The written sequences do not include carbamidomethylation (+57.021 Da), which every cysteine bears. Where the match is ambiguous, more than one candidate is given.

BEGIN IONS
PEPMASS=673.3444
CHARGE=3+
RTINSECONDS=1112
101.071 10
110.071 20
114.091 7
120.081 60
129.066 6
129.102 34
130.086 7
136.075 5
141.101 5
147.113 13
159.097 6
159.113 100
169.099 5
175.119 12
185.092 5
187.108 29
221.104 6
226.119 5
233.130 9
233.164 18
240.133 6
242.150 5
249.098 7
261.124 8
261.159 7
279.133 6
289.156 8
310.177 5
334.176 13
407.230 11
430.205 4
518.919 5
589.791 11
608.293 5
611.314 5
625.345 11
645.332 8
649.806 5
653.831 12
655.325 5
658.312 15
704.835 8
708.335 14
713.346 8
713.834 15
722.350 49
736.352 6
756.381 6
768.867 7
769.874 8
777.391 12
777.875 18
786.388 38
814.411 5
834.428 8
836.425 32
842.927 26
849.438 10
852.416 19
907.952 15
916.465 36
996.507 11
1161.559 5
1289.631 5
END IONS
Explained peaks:
- 147.113: y1
- 310.177: y2
- 407.230: y3
- 836.425: y7
- 589.791: y10++
- 653.831: y11++
- 722.350: y12++
- 786.388: y13++
- 842.927: y14++
- 916.465: y15++
- 611.314: y15+++
- 187.108: b2
- 334.176: b3
- 129.102: y1-H2O
- 130.086: y1-NH3
- 1161.559: y10-NH3
- 1289.631: y11-NH3
- 713.346: y12-H2O++
- 777.391: y13-H2O++
- 777.875: y13-NH3++
- 834.428: y14-NH3++
- 907.952: y15-NH3++
- 169.099: b2-H2O
- 655.325: b12-NH3++
- 159.113: a2
- 233.130: int. PY-CO
- 233.164: int. FI-CO
- 242.150: int. IQ
- 261.124: int. PY
- 261.159: int. FI
- 430.205: int. RADS
- 101.071: imm Q
- 110.071: imm H
- 120.081: imm F
- 136.075: imm Y
Top hit: SVFIQHQRADSGERPYK
Confidence: 99%
Modifications: none; Error: -0.8 ppm; Intensity explained: 73%; Measured neutral mass: 2017.011 Da; Order taken from the database: S1-V2, R8-D10, S11-R14

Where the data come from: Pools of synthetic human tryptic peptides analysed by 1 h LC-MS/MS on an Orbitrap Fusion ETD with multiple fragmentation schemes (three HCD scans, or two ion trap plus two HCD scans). Experimental condition: run type: standard. Which fragmentation method? HCD. Material: synthetic peptides.